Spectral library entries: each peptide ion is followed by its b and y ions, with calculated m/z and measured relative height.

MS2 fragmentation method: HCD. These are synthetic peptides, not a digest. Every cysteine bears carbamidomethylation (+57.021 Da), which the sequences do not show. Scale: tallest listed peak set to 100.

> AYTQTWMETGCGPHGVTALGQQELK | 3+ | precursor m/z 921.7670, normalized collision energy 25
mz[147.11]=2 [y1]
mz[235.11]=19 [b2]
mz[260.20]=2 [y2]
mz[336.16]=10 [b3]
mz[389.24]=2 [y3]
mz[464.21]=3 [b4]
mz[517.30]=3 [y4]
mz[565.26]=11 [b5]
mz[640.85]=2 [y12^2]
mz[645.36]=2 [y5]
mz[702.38]=8 [y6]
mz[717.89]=11 [y14^2]
mz[751.34]=5 [b6]
mz[797.90]=5 [y15^2]
mz[815.46]=3 [y7]
mz[826.41]=25 [y16^2]
mz[876.94]=43 [y17^2]
mz[882.38]=2 [b7]
mz[886.50]=4 [y8]
mz[941.46]=53 [y18^2]
mz[987.55]=11 [y9]
mz[1006.98]=94 [y19^2]
mz[1011.42]=2 [b8]
mz[1086.62]=2 [y10]
mz[1100.02]=100 [y20^2]
mz[1143.64]=10 [y11]
mz[1150.54]=80 [y21^2]
mz[1214.57]=14 [y22^2]
mz[1265.10]=21 [y23^2]
mz[1280.70]=2 [y12]
mz[1377.75]=2 [y13]

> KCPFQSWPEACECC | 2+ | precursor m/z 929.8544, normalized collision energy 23
mz[179.05]=17 [y1]
mz[289.13]=11 [b2]
mz[339.08]=43 [y2]
mz[468.12]=7 [y3]
mz[533.25]=4 [b4]
mz[616.28]=3 [b10^2]
mz[628.15]=17 [y4]
mz[661.31]=8 [b5]
mz[699.19]=15 [y5]
mz[748.34]=7 [b6]
mz[760.82]=4 [b12^2]
mz[828.23]=2 [y6]
mz[840.83]=4 [b13^2]
mz[925.28]=100 [y7]
mz[934.42]=63 [b7]
mz[1031.48]=3 [b8]
mz[1111.36]=12 [y8]
mz[1160.52]=13 [b9]
mz[1198.40]=8 [y9]
mz[1231.56]=24 [b10]
mz[1326.45]=3 [y10]
mz[1391.59]=11 [b11]
mz[1520.63]=22 [b12]
mz[1570.58]=7 [y12]
mz[1680.66]=4 [b13]

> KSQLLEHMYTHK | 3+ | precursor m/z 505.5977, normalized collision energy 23
mz[147.11]=12 [y1]
mz[216.13]=1 [b2]
mz[284.17]=2 [y2]
mz[340.17]=2 [y5^2]
mz[344.19]=1 [b3]
mz[350.21]=1 [b6^2]
mz[385.22]=2 [y3]
mz[408.69]=13 [y6^2]
mz[418.73]=26 [b7^2]
mz[457.28]=2 [b4]
mz[473.22]=2 [y7^2]
mz[484.26]=11 [b8^2]
mz[529.76]=3 [y8^2]
mz[548.28]=11 [y4]
mz[565.79]=2 [b9^2]
mz[570.36]=2 [b5]
mz[586.30]=5 [y9^2]
mz[616.31]=2 [b10^2]
mz[650.33]=8 [y10^2]
mz[679.32]=13 [y5]
mz[684.84]=31 [b11^2]
mz[693.85]=100 [y11^2]
mz[699.40]=7 [b6]
mz[816.38]=3 [y6]
mz[836.46]=3 [b7]
mz[945.42]=2 [y7]
mz[1058.51]=1 [y8]
mz[1130.57]=1 [b9]
mz[1231.61]=1 [b10]

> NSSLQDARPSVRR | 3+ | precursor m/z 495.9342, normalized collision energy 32
mz[175.12]=44 [y1]
mz[202.08]=31 [b2]
mz[289.11]=5 [b3]
mz[307.69]=4 [y5^2]
mz[331.22]=1 [y2]
mz[385.74]=2 [y6^2]
mz[421.26]=66 [y7^2]
mz[478.77]=29 [y8^2]
mz[542.80]=59 [y9^2]
mz[599.34]=55 [y10^2]
mz[614.37]=6 [y5]
mz[642.86]=100 [y11^2]
mz[686.38]=40 [y12^2]

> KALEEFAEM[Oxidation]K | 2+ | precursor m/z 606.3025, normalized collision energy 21
mz[147.11]=23 [y1]
mz[200.14]=33 [b2]
mz[294.15]=100 [y2]
mz[313.22]=28 [b3]
mz[423.19]=16 [y3]
mz[442.27]=25 [b4]
mz[494.23]=22 [y4]
mz[506.74]=4 [y8^2]
mz[533.25]=10 [b9^2]
mz[542.26]=5 [y9^2]
mz[571.31]=26 [b5]
mz[641.30]=35 [y5]
mz[718.38]=15 [b6]
mz[770.34]=34 [y6]
mz[899.38]=28 [y7]
mz[918.46]=65 [b8]
mz[1012.47]=57 [y8]
mz[1065.49]=25 [b9]
mz[1083.50]=98 [y9]

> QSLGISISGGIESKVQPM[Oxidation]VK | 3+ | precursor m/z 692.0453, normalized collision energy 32
mz[147.11]=14 [y1]
mz[216.10]=23 [b2]
mz[246.18]=9 [y2]
mz[329.18]=14 [b3]
mz[386.20]=4 [b4]
mz[423.25]=3 [y7^2]
mz[466.77]=10 [y8^2]
mz[490.27]=63 [y4]
mz[616.34]=3 [y11^2]
mz[618.33]=15 [y5]
mz[644.85]=18 [y12^2]
mz[688.37]=60 [y13^2]
mz[717.40]=22 [y6]
mz[744.91]=22 [y14^2]
mz[788.42]=100 [y15^2]
mz[844.97]=9 [y16^2]
mz[845.49]=18 [y7]
mz[873.48]=33 [y17^2]
mz[930.02]=16 [y18^2]
mz[932.52]=18 [y8]
mz[973.53]=4 [y19^2]
mz[1061.57]=20 [y9]
mz[1288.69]=4 [y12]
mz[1375.72]=12 [y13]